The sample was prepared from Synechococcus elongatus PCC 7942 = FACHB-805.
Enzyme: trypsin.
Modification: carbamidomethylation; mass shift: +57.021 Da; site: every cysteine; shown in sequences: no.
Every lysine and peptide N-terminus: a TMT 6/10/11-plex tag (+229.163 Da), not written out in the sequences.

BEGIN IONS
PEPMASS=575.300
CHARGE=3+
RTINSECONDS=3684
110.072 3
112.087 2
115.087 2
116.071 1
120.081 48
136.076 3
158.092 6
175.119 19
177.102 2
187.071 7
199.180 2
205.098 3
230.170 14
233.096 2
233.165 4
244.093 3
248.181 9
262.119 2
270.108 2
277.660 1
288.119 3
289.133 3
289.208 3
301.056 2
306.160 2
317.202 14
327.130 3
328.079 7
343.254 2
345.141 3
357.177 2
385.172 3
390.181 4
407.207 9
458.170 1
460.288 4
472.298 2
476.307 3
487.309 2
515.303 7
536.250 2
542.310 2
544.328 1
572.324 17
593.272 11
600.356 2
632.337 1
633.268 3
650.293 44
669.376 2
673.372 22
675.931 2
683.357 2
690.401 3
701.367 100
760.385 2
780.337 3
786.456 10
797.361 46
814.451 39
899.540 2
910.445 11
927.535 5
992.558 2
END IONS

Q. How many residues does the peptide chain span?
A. Residue count: 14.

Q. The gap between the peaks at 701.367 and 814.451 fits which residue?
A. A difference of 113.084 is observed; it matches leucine or isoleucine (L/I), residue mass 113.084.

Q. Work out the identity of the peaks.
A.
m/z 701.367: b5
m/z 120.081: imm F
m/z 797.361: y7
m/z 650.293: y6
m/z 814.451: b6
m/z 673.372: a5
m/z 175.119: y1
m/z 572.324: b4
m/z 230.170: intact tag
m/z 317.202: b1
m/z 910.445: y8
m/z 593.272: y5
m/z 786.456: a6
m/z 407.207: y3
m/z 515.303: b3
m/z 187.071: int GE
m/z 158.092: y1-NH3
m/z 927.535: b7
m/z 390.181: y3-NH3
m/z 345.141: int GGET
m/z 244.093: int GGE
m/z 289.208: a1
m/z 289.133: y2-NH3
m/z 780.337: y7-NH3
m/z 205.098: int FG
m/z 288.119: int TGE
m/z 633.268: y6-NH3
m/z 385.172: int PTGE
m/z 306.160: y2
m/z 112.087: imm R-NH3
m/z 270.108: int TGE-H2O
m/z 536.250: y4
m/z 487.309: a3
m/z 233.096: int TM
m/z 899.540: a7
m/z 177.102: int FG-CO
m/z 683.357: b5-H2O
m/z 262.119: int FGG
m/z 544.328: a4

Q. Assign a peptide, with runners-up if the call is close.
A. SPTGEIIFGGETMR
Estimated probability: 0.99

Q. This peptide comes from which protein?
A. Photosystem II CP43 reaction center protein (psbC, P11004), residues 332 to 345 (shared; other genes: 1).

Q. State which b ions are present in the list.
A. b1, b3, b4, b5, b6 and b7.

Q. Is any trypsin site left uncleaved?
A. The peptide contains none.